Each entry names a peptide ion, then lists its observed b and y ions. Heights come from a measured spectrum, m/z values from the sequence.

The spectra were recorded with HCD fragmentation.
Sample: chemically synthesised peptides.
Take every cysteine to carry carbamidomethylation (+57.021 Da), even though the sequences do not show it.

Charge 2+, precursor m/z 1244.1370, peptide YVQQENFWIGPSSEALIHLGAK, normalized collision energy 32
147.113	30 [y1]
263.139	70 [b2]
275.171	120 [y3]
388.255	140 [y4]
519.256	60 [b4]
525.314	450 [y5]
638.398	160 [y6]
648.299	120 [b5]
751.482	50 [y7]
762.342	60 [b6]
822.520	80 [y8]
909.410	140 [b7]
951.562	30 [y9]
1038.594	20 [y10]
1095.489	80 [b8]
1125.626	30 [y11]
1208.573	70 [b9]
1222.679	250 [y12]
1279.700	1000 [y13]
1392.785	290 [y14]
1578.864	220 [y15]
1725.932	60 [y16]
1839.975	50 [y17]
1969.018	30 [y18]

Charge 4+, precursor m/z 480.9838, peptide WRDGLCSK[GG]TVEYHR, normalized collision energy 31
156.593	110 [y2^2]
175.119	430 [y1]
238.124	360 [y3^2]
258.122	80 [b4^2]
302.646	60 [y4^2]
312.178	470 [y2]
314.664	80 [b5^2]
343.188	70 [b2]
352.180	60 [y5^2]
378.528	50 [y8^3]
394.679	40 [b6^2]
402.704	200 [y6^2]
431.872	120 [y9^3]
458.215	170 [b3]
475.241	900 [y3]
515.236	700 [b4]
523.773	240 [y7^2]
567.289	550 [y8^2]
578.950	70 [y13^3]
604.284	1000 [y4]
609.788	150 [b9^2]
628.320	850 [b5]
647.304	390 [y9^2]
703.352	440 [y5]
788.351	160 [b6]
804.400	810 [y6]
875.383	90 [b7]

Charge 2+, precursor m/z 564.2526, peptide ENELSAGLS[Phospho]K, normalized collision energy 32
147.113	250 [y1]
244.093	480 [b2]
314.111	170 [y2]
373.135	370 [b3]
484.217	230 [y4]
555.254	460 [y5]
642.286	1000 [y6]
755.370	310 [y7]
884.412	180 [y8]

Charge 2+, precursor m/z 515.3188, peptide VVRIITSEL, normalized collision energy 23
132.102	560 [y1]
199.144	50 [b2]
261.145	130 [y2]
341.734	30 [b6^2]
348.177	120 [y3]
355.245	70 [b3]
385.250	40 [b7^2]
449.224	150 [y4]
449.771	310 [b8^2]
468.329	60 [b4]
562.308	20 [y5]
581.413	450 [b5]
675.392	20 [y6]
682.461	360 [b6]
769.493	410 [b7]
831.493	100 [y7]
898.536	1000 [b8]
930.562	10 [y8]

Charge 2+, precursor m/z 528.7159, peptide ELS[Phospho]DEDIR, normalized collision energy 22
175.119	530 [y1]
243.134	190 [b2]
288.203	1000 [y2]
403.230	610 [y3]
407.653	60 [y6^2]
410.132	20 [b3]
464.195	100 [y7^2]
525.159	10 [b4]
532.273	460 [y4]
647.299	210 [y5]
769.229	80 [b6]
814.298	570 [y6]

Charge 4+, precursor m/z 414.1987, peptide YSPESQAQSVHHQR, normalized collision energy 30
175.119	410 [y1]
220.622	80 [y3^2]
251.103	250 [b2]
289.151	520 [y4^2]
303.178	380 [y2]
338.686	130 [y5^2]
382.202	610 [y6^2]
440.236	1000 [y3]
446.231	240 [y7^2]
451.206	30 [b12^3]
468.564	240 [y12^3]
477.198	200 [b4]
481.749	990 [y8^2]
545.779	40 [y9^2]
564.230	90 [b5]
577.295	920 [y4]
589.295	320 [y10^2]
653.816	180 [y11^2]
676.364	170 [y5]
692.289	70 [b6]
763.396	510 [y6]
891.454	80 [y7]
962.492	60 [y8]

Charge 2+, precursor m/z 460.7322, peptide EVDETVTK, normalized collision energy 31
147.113	370 [y1]
229.118	80 [b2]
248.160	930 [y2]
347.229	240 [y3]
448.277	790 [y4]
577.319	280 [y5]
692.346	1000 [y6]

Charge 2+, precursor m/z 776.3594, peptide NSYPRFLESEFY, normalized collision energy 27
182.081	240 [y1]
202.082	120 [b2]
329.150	560 [y2]
365.146	200 [b3]
504.251	50 [b8^2]
545.224	10 [y4]
547.767	40 [b9^2]
594.290	40 [y9^2]
612.288	80 [b10^2]
618.299	30 [b5]
685.822	20 [b11^2]
765.368	20 [b6]
878.452	110 [b7]
1007.495	260 [b8]
1090.520	10 [y8]
1094.526	130 [b9]
1187.573	310 [y9]
1223.569	1000 [b10]
1350.636	60 [y10]
1370.638	150 [b11]

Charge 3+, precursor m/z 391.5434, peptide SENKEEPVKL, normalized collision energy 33
132.102	130 [y1]
217.082	290 [b2]
228.663	210 [y4^2]
260.197	1000 [y2]
294.635	20 [b5^2]
331.125	50 [b3]
359.265	150 [y3]
421.753	30 [y7^2]
456.318	400 [y4]
459.220	60 [b4]
478.774	40 [y8^2]
585.361	30 [y5]
588.262	190 [b5]
714.403	80 [y6]
717.305	60 [b6]
842.498	20 [y7]